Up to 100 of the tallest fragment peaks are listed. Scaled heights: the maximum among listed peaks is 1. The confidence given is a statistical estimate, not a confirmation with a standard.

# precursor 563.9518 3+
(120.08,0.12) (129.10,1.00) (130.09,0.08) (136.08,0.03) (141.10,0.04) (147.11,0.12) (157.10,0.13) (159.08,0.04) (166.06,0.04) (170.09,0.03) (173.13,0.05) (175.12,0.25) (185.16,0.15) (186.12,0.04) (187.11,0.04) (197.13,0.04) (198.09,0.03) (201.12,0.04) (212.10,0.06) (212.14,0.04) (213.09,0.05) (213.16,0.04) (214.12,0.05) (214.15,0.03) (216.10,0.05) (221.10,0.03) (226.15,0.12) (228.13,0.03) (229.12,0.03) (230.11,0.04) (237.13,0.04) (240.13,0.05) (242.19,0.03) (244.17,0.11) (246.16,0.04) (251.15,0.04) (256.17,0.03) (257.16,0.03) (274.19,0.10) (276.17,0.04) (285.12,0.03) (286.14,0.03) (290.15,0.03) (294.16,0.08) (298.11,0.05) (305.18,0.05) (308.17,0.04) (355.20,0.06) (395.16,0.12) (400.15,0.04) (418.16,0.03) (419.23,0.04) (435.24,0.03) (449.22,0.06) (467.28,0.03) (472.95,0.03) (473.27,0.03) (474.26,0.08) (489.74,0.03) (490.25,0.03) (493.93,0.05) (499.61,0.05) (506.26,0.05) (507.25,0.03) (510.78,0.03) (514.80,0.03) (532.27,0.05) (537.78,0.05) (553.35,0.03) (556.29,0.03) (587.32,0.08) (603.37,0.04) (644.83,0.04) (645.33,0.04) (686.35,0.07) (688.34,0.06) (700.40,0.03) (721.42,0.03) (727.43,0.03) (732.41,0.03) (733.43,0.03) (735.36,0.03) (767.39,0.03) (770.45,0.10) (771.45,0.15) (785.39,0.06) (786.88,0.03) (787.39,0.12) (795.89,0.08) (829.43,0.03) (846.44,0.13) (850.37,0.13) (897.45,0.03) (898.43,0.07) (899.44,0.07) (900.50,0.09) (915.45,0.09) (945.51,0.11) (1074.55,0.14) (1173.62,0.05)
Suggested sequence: VGGTSDVEVNEK[Carbamidomethyl]KDR (35%) / VGGTSDVEVNEKK[Carbamidomethyl]DR (35%)
Neutral mass: 1688.834 Da
Fragment ions for the first candidate: 129.10 = a2 | 175.12 = y1 | 1074.55 = y8 | 846.44 = y6 | 157.10 = b2 | 945.51 = y7 | 587.32 = y9++ | 795.89 = y14++ | 688.34 = y11++ | 1173.62 = y9 | 214.12 = b3 | 537.78 = y8++ | 216.10 = internal-GGT | 186.12 = a3 | 645.33 = y10++ isotope | 644.83 = y10++ | 786.88 = y14-H2O++ | 198.09 = internal-GGT-H2O | 767.39 = y13++ | 290.15 = y2

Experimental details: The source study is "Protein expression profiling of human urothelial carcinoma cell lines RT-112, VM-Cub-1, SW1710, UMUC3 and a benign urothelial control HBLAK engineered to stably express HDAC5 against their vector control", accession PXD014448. This one is from Homo sapiens. Protease used: trypsin. MS/MS on Q Exactive, fragmentation by HCD.